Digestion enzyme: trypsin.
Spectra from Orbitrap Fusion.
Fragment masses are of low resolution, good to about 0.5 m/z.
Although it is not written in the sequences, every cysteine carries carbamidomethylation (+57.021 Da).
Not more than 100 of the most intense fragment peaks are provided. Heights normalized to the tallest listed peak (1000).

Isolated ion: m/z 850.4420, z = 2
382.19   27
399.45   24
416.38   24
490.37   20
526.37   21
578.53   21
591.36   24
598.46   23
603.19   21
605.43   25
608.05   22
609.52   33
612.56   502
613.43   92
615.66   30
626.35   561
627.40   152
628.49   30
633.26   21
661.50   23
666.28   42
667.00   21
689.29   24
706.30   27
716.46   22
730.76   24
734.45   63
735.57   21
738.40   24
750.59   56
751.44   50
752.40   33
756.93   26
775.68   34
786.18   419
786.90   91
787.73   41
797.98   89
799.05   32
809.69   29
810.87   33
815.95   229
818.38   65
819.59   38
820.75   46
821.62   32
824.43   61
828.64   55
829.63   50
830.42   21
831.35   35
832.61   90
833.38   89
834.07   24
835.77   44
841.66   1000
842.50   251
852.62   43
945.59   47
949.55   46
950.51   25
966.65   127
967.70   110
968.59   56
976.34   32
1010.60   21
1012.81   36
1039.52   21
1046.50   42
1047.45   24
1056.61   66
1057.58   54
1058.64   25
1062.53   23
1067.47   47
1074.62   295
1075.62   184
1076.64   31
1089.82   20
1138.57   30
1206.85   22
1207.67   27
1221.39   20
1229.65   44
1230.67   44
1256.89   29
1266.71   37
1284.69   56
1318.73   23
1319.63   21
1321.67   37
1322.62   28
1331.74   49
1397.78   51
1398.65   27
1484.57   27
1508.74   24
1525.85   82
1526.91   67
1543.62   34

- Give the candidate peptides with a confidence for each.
  EAFETRNPEPILQR
Assignment confidence: 99%
Alternative assignments: -

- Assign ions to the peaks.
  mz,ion
416.38,y3
626.35,y5
852.62,y7
966.65,y8
612.56,y10++
786.18,y13++
734.45,b6
945.59,b8
1074.62,b9
1284.69,b11
1397.78,b12
1525.85,b13
949.55,y8-NH3
716.46,b6-H2O
831.35,b7-NH3
1056.61,b9-H2O
1266.71,b11-H2O
1508.74,b13-NH3
841.66,prec-H2O++
627.40,y5 iso1
735.57,b6 iso1
950.51,y8-NH3 iso1
1075.62,b9 iso1
1398.65,b12 iso1
1526.91,b13 iso1

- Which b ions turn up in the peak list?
  b6, b8, b9, b11, b12 and b13.

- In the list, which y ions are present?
  y3, y5, y7, y8, y10 and y13.

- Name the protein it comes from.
  Carbon monoxide dehydrogenase (acsE, A0A0U3EME7), residues 20 to 33.

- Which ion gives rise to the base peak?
  The peak at m/z 841.66 is assigned to prec-H2O++, which represents the whole peptide after loss of water.